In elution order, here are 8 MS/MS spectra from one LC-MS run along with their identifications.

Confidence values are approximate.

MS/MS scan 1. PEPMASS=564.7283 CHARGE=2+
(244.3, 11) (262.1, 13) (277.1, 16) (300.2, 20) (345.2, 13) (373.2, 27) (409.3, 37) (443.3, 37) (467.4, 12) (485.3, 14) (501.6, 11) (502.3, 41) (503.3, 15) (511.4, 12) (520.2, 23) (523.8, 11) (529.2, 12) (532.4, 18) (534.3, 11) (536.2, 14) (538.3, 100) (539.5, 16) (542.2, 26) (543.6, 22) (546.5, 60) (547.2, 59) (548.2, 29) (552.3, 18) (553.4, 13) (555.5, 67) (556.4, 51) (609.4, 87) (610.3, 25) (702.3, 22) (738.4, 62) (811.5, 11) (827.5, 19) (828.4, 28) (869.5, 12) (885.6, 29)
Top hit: ENFEAEM[+15.9949]DK
Assignment confidence: 0.99
Also possible: -
Peak labels: 244.3 [b2 or y2-H2O], 262.1 [y2], 373.2 [b3-H2O], 409.3 [y3], 443.3 [y7²⁺], 502.3 [b4-H2O], 503.3 [b4-H2O isotope], 520.2 [b4], 538.3 [y4], 539.5 [y4 isotope], 555.5 [precursor-H2O²⁺], 609.4 [y5], 610.3 [y5 isotope], 702.3 [b6-H2O], 738.4 [y6], 885.6 [y7]

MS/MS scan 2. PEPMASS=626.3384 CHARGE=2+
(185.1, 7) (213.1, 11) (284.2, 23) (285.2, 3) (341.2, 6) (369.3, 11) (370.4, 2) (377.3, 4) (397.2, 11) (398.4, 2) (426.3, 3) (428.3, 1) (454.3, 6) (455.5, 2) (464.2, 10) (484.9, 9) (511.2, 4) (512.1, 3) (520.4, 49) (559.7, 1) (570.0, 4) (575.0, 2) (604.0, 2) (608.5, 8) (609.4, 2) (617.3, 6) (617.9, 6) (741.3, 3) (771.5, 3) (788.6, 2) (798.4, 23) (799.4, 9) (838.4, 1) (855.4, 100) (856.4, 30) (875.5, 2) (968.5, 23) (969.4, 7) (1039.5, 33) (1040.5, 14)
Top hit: LVAIGGNYSTTR
Assignment confidence: 0.99
Also possible: -
Peak labels: 185.1 [a2], 213.1 [b2], 284.2 [b3], 369.3 [a4], 377.3 [y3], 397.2 [b4], 398.4 [b4 isotope], 426.3 [a5], 454.3 [b5], 464.2 [y4], 484.9 [y9²⁺], 520.4 [y10²⁺], 570.0 [y11²⁺], 617.3 [precursor-H2O²⁺], 741.3 [y6], 771.5 [b8-NH3], 798.4 [y7], 799.4 [y7 isotope], 838.4 [y8-NH3], 855.4 [y8], 856.4 [y8 isotope], 875.5 [b9], 968.5 [y9], 969.4 [y9 isotope], 1039.5 [y10], 1040.5 [y10 isotope]

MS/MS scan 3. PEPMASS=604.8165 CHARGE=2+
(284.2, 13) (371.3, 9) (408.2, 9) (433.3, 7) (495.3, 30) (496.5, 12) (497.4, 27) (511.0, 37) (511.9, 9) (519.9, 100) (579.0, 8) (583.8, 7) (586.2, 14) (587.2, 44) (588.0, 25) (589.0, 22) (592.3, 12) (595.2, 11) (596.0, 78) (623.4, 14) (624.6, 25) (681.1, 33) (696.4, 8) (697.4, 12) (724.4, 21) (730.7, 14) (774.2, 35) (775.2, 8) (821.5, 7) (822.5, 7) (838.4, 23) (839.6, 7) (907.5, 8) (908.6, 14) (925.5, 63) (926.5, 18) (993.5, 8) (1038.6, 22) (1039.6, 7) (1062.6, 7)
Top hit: GILSNTQSFNK
Assignment confidence: 0.99
Also possible: -
Peak labels: 284.2 [b3], 371.3 [b4], 408.2 [y3], 495.3 [y4], 511.0 [y9-H2O²⁺], 519.9 [y9²⁺], 586.2 [b6], 596.0 [precursor-H2O²⁺], 623.4 [y5], 696.4 [b7-H2O], 697.4 [b7-NH3], 724.4 [y6], 821.5 [y7-NH3], 838.4 [y7], 839.6 [y7 isotope], 907.5 [y8-H2O], 925.5 [y8], 926.5 [y8 isotope], 1038.6 [y9], 1039.6 [y9 isotope], 1062.6 [b10]

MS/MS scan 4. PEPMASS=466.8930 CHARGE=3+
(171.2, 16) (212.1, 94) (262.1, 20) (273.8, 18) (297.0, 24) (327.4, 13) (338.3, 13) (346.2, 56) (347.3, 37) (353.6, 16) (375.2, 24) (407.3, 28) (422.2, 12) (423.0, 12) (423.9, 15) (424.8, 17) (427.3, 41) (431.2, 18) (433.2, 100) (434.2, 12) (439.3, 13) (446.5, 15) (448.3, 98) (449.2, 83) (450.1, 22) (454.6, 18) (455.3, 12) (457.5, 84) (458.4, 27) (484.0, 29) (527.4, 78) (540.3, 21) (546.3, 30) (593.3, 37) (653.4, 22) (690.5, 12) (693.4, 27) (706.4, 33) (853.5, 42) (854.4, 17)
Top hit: FSDNEIFISGNR
Assignment confidence: 0.90
Also possible: -
Peak labels: 273.8 [y5²⁺], 338.3 [y6-H2O²⁺], 346.2 [y3], 353.6 [b6²⁺], 427.3 [b7²⁺], 433.2 [y4], 434.2 [y4 isotope], 484.0 [b8²⁺], 527.4 [b9²⁺], 546.3 [y5], 593.3 [b5], 693.4 [y6], 706.4 [b6], 853.5 [b7], 854.4 [b7 isotope]

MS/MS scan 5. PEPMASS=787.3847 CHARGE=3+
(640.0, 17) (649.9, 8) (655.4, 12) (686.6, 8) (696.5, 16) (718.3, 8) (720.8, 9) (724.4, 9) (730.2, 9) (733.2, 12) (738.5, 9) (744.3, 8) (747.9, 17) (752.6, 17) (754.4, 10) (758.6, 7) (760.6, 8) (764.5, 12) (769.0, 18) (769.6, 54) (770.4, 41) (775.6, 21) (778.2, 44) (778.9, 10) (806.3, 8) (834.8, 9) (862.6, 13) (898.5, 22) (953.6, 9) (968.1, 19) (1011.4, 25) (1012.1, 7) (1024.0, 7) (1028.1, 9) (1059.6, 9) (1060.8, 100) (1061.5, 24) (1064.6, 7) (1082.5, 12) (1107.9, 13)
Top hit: SSINYQIYINSSQENSSNALK
Assignment confidence: 0.90
Also possible: -
Peak labels: 640.0 [y12²⁺], 696.5 [y13²⁺], 733.2 [y7], 778.2 [y14²⁺], 806.3 [b7], 834.8 [y15²⁺], 862.6 [b15-H2O²⁺ or y8], 898.5 [y16²⁺], 1064.6 [b9-H2O], 1082.5 [b9]

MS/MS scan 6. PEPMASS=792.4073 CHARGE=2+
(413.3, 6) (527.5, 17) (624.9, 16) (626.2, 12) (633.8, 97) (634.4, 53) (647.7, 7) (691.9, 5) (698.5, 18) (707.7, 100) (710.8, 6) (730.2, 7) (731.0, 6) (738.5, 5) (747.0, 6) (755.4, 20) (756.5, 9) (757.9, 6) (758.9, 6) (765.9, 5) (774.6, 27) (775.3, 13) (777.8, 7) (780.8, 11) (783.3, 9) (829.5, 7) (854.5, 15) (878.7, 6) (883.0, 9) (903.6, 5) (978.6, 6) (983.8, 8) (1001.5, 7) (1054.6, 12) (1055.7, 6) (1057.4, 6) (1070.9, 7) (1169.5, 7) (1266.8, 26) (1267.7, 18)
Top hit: GIFPDSLVEVNEHK
Assignment confidence: 0.99
Also possible: -
Peak labels: 413.3 [y3], 527.5 [y4], 624.9 [y11-H2O²⁺], 626.2 [y5], 633.8 [y11²⁺], 698.5 [y12-H2O²⁺], 707.7 [y12²⁺], 738.5 [y6-NH3], 755.4 [y6], 756.5 [y6 isotope], 783.3 [precursor-H2O²⁺], 829.5 [b8], 854.5 [y7], 1054.6 [y9], 1055.7 [y9 isotope], 1057.4 [b10], 1169.5 [y10], 1266.8 [y11], 1267.7 [y11 isotope]

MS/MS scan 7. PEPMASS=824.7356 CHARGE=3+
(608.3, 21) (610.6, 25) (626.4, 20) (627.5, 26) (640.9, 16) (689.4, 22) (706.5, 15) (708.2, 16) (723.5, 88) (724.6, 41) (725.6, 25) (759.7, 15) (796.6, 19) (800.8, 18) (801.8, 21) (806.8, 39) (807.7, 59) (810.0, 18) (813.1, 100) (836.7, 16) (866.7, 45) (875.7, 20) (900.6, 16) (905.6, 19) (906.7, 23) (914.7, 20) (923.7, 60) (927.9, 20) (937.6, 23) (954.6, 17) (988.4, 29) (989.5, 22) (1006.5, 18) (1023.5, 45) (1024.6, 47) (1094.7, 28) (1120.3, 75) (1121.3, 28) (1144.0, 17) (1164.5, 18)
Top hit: SVLNNVFTDTTQGASTIDM[+15.9949]QVSK
Assignment confidence: 0.90
Also possible: -
Peak labels: 608.3 [y5], 627.5 [b6], 640.9 [y12²⁺], 689.4 [b13²⁺], 723.5 [y6], 724.6 [y6 isotope], 810.0 [b16-H2O²⁺], 866.7 [b17-H2O²⁺], 875.7 [b17²⁺ or b8], 923.7 [y17²⁺], 937.6 [y8], 1006.5 [b19²⁺ or y9-H2O], 1024.6 [y9], 1120.3 [b21²⁺], 1144.0 [y21²⁺]

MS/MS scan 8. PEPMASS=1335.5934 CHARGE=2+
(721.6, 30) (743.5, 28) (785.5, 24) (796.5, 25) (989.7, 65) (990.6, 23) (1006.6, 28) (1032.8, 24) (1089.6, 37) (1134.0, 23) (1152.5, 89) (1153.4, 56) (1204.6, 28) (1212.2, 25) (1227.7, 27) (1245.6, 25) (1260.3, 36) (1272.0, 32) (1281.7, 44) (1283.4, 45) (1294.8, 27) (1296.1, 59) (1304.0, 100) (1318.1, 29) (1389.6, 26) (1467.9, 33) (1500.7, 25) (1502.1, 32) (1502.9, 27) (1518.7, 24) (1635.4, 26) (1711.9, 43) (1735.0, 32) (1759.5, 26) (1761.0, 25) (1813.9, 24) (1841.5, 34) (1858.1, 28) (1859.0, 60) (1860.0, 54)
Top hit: GPSWANSLFEDNAEYGFGM[+15.9949]YTAVK
Assignment confidence: 0.90
Also possible: -
Peak labels: 785.5 [y7], 796.5 [b8-NH3], 989.7 [y9], 990.6 [y9 isotope], 1089.6 [b10], 1152.5 [y10], 1153.4 [y10 isotope], 1204.6 [b11], 1281.7 [y11], 1389.6 [b13], 1500.7 [b14-H2O], 1518.7 [b14], 1858.1 [y16]

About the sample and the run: organism=Clostridioides difficile 050-P50-2011. Digestion was done with trypsin. Spectra were recorded on LTQ Orbitrap Elite using CID fragmentation. Fragment m/z values are accurate only to about 0.5.